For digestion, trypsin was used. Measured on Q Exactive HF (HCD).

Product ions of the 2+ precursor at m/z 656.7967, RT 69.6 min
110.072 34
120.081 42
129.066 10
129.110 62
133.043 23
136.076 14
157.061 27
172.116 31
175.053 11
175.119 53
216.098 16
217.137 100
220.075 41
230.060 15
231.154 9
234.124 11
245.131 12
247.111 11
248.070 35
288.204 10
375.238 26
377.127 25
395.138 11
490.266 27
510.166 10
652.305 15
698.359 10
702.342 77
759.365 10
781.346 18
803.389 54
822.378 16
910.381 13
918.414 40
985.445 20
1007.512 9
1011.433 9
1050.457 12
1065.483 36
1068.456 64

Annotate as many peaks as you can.
175.119,y1
652.305,y5
781.346,y6
910.381,y7
1011.433,y8
1068.456,y9
245.131,b2
1050.457,y9-H2O
217.137,a2
120.081,immonium F

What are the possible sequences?
MIGTEETNFDR, very strong, 99%

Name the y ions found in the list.
y1, y5, y6, y7, y8 and y9.

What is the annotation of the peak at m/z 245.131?
The ion observed at m/z 245.131 is b2. It represents the first 2 residues (MI), charge 1+.

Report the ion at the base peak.
m/z 217.137 is identified as a2, representing the first 2 residues (MI), charge 1+, minus CO.

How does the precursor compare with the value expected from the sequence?
The calculated value is m/z 656.7955, and the resulting error is +1.8 ppm.